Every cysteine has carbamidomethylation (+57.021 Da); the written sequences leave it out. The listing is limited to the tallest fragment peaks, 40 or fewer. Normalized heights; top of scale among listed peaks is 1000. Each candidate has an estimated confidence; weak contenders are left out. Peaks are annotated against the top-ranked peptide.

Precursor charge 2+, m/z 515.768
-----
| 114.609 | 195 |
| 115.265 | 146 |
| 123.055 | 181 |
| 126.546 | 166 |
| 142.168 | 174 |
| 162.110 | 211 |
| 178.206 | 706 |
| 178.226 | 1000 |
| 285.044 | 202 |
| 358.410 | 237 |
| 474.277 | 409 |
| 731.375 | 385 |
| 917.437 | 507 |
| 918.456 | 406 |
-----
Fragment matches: 474.277 [y3 +GK[+114.0429]R]; 731.375 [y5 +QE]; 917.437 [y7 +GE]
ID: LGEQEGK[+114.0429]R
How sure: 90%
Calculated monoisotopic mass: 1029.5203 Da
Explained intensity: 26%
Cleavages seen: 3 of 7
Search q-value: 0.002
Source protein: Importin subunit alpha-7 (KPNA6, O60684)
Species: Homo sapiens
Precursor neutral mass: 1029.521 Da
Stretches of unproven order: G2-E3, Q4-E5, G6-R8

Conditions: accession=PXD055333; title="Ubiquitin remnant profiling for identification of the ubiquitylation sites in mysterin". Taxonomy: Homo sapiens. Conditions of this sample: strain: HEK293T; material: cells; genotype: mysterin RING finger and RZ finger mutant (H4014N/H4509A) overexpression; extract: K-ε-GG ubiquitin remnant peptide enrichment. The protein sample was treated with trypsin for digestion. Acquisition: HCD on Orbitrap Fusion Lumos.